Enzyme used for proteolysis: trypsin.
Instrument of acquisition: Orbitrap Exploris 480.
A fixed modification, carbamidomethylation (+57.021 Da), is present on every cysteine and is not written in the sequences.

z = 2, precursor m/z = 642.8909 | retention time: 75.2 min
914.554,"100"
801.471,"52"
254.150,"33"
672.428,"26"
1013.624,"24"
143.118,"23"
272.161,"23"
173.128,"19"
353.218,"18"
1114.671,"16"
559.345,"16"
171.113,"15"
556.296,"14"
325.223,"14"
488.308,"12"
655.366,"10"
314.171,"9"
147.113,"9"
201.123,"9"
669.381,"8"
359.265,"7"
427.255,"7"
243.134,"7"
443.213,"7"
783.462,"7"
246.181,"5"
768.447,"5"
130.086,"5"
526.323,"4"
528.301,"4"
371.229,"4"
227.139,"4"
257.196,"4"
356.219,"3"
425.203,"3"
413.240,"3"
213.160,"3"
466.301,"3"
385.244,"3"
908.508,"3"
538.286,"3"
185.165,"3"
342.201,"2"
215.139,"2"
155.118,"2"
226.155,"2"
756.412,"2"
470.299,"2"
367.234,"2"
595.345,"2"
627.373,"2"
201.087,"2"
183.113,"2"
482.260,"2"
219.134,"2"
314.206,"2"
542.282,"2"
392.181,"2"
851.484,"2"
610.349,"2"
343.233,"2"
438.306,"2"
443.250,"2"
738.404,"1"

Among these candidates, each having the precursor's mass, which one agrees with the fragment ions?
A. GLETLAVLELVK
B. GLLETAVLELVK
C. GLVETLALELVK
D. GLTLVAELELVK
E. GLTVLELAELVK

E, GLTVLELAELVK. Matches among the b and y ions: 6 for A, 7 for B, 7 for C, 10 for D and 13 for E.

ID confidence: 99%
Peak assignments:
mz,ion
914.55,y8
801.47,y7
254.15,b3-H2O
672.43,y6
1013.62,y9
143.12,a2
272.16,b3
173.13,internal-TV-CO
353.22,b4-H2O
1114.67,y10
559.35,y5
171.11,b2
488.31,y4
314.17,internal-ELA
147.11,y1
201.12,internal-TV
359.27,y3
427.26,internal-LELA
243.13,internal-LE
443.21,internal-ELAE
783.46,y7-H2O
246.18,y2
130.09,y1-NH3
371.23,b4
356.22,internal-LEL
413.24,internal-AELV
213.16,internal-VL
466.30,b5-H2O
908.51,b9-H2O
185.17,internal-VL-CO
342.20,internal-VLE
215.14,internal-LT
470.30,y4-H2O
595.35,b6-H2O
201.09,internal-AE
183.11,internal-TV-H2O
314.21,internal-LTV
343.23,a4
443.25,internal-TVLE